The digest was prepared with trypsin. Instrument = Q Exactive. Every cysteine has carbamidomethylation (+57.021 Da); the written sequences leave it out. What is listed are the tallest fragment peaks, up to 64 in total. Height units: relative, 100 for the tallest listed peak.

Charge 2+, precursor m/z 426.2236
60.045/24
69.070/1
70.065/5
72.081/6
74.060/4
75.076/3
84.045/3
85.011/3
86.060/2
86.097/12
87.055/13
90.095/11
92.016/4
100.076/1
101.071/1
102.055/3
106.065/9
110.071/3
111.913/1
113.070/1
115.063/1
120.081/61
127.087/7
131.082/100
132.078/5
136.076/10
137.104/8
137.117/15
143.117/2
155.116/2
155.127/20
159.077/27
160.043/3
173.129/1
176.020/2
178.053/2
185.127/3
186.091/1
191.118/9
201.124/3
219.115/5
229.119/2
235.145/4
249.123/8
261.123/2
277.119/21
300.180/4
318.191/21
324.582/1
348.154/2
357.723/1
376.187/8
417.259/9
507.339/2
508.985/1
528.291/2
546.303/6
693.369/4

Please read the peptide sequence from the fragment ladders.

With a charge of 2+, the precursor at m/z 426.2236 amounts to 850.433 Da as a neutral molecule.

y series, C-terminal end first, starting from the mass of water plus a proton (19.018):
y1 155.127: +136.109 = K(+8.01)
y2 318.191: +163.064 = Y
y3 417.259: +99.068 = V
y4 546.303: +129.044 = E
y5 693.369: +147.066 = F
Spacing between the final y ion and MH+: 158.07 = a gap (could be A + S, or G + T, in either order)

From these steps alone: <gap 158.07>FEVYK(+8.01).

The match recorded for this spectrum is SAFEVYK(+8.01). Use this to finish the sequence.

- SA: calculated 158.069, observed 158.07
Calculated mass 850.432 Da; observed 850.433 Da.

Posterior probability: 99%
Ion assignments: 155.127 (y1) | 318.191 (y2) | 417.259 (y3) | 546.303 (y4) | 693.369 (y5) | 159.077 (b2) | 137.117 (y1-H2O) | 300.180 (y2-H2O) | 528.291 (y4-H2O) | 60.045 (a1) | 131.082 (a2) | 191.118 (internal-AF-CO) | 201.124 (internal-EV-CO) | 219.115 (internal-AF) | 229.119 (internal-EV) | 249.123 (internal-FE-CO) | 277.119 (internal-FE) | 348.154 (internal-AFE) | 376.187 (internal-FEV) | 72.081 (Imm-V) | 84.045 (Imm-E-H2O) | 102.055 (Imm-E) | 120.081 (Imm-F) | 136.076 (Imm-Y)